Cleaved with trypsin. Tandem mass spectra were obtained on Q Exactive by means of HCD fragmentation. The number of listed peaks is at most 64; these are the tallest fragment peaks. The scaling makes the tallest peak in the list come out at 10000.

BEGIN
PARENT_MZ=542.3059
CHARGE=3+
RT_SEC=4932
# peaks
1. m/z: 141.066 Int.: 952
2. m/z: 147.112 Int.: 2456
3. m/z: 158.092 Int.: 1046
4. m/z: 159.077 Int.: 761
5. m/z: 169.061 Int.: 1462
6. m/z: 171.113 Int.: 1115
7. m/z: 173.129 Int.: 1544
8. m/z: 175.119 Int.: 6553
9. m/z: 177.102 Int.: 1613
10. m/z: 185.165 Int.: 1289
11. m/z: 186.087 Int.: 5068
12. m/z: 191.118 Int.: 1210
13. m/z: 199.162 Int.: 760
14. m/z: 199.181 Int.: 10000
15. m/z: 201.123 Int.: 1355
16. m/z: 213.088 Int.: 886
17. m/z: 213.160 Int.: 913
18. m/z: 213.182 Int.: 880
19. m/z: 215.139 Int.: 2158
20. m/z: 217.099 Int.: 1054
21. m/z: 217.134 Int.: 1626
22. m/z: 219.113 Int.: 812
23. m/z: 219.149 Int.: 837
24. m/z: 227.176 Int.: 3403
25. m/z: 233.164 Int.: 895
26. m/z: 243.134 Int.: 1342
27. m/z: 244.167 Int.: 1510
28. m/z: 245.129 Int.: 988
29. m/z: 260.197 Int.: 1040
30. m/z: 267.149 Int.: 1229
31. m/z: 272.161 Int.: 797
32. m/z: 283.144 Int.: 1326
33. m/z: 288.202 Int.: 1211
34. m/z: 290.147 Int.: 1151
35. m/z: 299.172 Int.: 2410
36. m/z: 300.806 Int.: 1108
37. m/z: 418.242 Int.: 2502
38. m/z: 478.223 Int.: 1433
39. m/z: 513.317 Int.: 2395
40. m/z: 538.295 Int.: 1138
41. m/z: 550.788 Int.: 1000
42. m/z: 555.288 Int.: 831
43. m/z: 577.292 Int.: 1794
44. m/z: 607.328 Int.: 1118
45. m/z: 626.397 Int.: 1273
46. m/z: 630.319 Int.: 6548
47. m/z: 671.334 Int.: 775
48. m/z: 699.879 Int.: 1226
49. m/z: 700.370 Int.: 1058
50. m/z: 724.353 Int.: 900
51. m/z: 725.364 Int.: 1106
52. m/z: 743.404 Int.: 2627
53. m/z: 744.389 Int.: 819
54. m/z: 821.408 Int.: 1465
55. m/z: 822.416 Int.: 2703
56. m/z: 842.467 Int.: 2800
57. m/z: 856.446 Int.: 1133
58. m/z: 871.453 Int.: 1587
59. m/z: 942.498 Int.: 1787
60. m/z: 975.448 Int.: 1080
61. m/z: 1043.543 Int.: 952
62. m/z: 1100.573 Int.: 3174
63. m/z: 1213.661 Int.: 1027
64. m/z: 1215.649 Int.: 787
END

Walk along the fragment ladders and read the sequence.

The precursor is at m/z 542.3059, its charge is 3+, and its neutral mass is 1623.896 Da.

Take water plus a proton (19.018) as the start and read the y series from the C-terminus:
y1 175.119: +156.101 = R
y2 290.147: +115.028 = D
y3 418.242: +128.095 = K
y5 630.319: +212.077 = tentatively D + P, order unknown
y6 743.404: +113.085 = L/I
y7 871.453: +128.049 = Q
y8 942.498: +71.045 = A
y9 1043.543: +101.045 = T
y10 1100.573: +57.030 = G
y11 1213.661: +113.088 = L/I
From the end of the y ladder to the whole peptide (MH+): 411.24 = a gap of unknown composition

From these steps alone: <gap 411.24>LGTAQL<gap 212.077>KDR. Any L could be I.

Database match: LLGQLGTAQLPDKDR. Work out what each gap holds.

LLGQ accounts for the 411.24 gap (calc. 411.248).
PD accounts for the 212.077 gap (calc. 212.080).
The whole peptide comes to 1623.894 Da, against 1623.896 measured.

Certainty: near certain
Fragment ions: 141.066 = internal-GT-H2O; 158.092 = y1-NH3; 159.077 = internal-GT; 171.113 = internal-LG; 175.119 = y1; 186.087 = internal-GQ; 199.181 = a2; 213.088 = internal-PD; 227.176 = b2; 272.161 = internal-LGT; 290.147 = y2; 299.172 = internal-LGQ; 418.242 = y3; 550.788 = y10²⁺; 607.328 = y11²⁺; 630.319 = y5; 699.879 = y13²⁺; 743.404 = y6; 871.453 = y7; 942.498 = y8; 1043.543 = y9; 1100.573 = y10; 1213.661 = y11